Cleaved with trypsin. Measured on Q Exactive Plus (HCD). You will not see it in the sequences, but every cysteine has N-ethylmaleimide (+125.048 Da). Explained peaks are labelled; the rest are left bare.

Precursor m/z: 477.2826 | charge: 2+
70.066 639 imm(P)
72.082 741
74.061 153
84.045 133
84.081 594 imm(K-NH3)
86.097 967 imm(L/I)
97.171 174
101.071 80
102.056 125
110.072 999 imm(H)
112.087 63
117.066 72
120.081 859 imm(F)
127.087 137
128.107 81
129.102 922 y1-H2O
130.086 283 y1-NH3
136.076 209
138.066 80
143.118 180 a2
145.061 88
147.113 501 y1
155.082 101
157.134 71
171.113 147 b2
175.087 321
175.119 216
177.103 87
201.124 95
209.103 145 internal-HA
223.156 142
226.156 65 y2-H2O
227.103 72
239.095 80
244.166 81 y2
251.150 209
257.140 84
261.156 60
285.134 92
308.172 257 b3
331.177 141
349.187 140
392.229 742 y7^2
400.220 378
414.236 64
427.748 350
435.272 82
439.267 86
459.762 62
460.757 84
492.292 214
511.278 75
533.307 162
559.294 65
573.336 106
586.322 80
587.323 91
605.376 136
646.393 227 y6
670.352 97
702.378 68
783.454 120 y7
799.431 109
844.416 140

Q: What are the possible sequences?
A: IGHAFALPK, fairly confident

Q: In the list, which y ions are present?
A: y1, y2, y6 and y7.

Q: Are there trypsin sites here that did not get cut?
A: Count: 0.